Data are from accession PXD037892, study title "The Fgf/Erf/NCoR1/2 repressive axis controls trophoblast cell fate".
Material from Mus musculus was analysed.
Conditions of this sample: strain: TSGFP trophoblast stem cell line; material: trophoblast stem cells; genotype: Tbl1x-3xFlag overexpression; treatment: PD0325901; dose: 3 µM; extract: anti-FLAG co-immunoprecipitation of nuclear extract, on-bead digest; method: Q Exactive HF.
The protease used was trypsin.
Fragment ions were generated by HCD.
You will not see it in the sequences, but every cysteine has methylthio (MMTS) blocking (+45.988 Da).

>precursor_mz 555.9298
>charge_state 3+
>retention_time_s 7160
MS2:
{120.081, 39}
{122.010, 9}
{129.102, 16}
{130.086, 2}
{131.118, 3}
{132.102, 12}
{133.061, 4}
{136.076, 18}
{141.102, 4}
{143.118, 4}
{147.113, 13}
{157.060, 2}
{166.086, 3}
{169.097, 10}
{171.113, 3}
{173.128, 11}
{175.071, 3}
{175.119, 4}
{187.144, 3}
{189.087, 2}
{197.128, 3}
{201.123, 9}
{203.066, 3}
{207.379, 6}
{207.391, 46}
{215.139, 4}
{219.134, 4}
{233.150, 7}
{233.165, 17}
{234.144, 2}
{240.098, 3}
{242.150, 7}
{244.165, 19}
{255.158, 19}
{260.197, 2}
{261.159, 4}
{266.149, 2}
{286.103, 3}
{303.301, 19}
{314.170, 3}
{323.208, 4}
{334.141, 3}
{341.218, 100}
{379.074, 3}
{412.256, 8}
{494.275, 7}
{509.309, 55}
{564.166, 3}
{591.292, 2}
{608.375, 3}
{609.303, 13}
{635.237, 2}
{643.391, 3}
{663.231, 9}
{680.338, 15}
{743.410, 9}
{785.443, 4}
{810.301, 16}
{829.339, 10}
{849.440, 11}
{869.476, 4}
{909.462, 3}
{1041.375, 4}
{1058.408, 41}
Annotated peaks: 147.113 y(1), 244.165 y(2), 341.218 y(3), 171.113 y(3)^2, 412.256 y(4), 509.309 y(5), 255.158 y(5)^2, 608.375 y(6), 494.275 b(4), 609.303 b(5), 680.338 b(6), 829.339 b(7), 1058.408 b(9), 129.102 y(1)-H2O, 130.086 y(1)-NH3, 323.208 y(3)-H2O, 591.292 b(5)-H2O, 1041.375 b(9)-NH3, 141.102 int(PA-CO), 169.097 int(PA), 197.128 int(VP), 266.149 int(PAP), 334.141 int(AFD), 379.074 int(CND), 120.081 immonium F
Likeliest peptide: KFAFDACNDVPAPPK - 99%
Chemical formula: C75H112N18O21S2
Share of listed intensity explained: 59%
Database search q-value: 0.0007